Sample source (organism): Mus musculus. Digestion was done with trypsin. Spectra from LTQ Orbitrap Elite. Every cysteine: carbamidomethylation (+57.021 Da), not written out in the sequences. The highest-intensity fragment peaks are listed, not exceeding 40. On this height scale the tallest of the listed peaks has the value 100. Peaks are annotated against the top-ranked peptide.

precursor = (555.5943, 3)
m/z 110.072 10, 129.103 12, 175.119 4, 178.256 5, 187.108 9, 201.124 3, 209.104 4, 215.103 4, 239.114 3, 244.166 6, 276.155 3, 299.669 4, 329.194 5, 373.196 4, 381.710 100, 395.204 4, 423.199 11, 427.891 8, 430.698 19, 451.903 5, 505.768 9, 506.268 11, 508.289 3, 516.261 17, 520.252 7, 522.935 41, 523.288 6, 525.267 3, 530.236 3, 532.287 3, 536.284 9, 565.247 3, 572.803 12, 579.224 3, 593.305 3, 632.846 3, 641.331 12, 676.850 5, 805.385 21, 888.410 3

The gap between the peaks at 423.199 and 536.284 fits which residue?
The spacing comes out at 113.085. That corresponds to leucine or isoleucine (L/I), residue mass 113.084.

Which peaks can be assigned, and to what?
imm(H) = 110.072 | y(1) = 175.119 | a(2) = 187.108 | int. AH = 209.104 | b(2) = 215.103 | y(6)-H3PO4++ = 381.710 | a(4) = 395.204 | b(4) = 423.199 | y(6)++ = 430.698 | a(5) = 508.289 | y(9)-H3PO4++ = 516.261 | b(10)++ = 520.252 | p-H3PO4+++ = 522.935 | b(5) = 536.284 | y(9)++ = 565.247 | y(10)-H3PO4++ = 572.803 | b(6) = 593.305 | y(11)-H3PO4++ = 641.331 | y(12)-H3PO4++ = 676.850 | b(8) = 805.385

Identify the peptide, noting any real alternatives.
DVAHLGPDPHRQS[Phospho]R (0.99)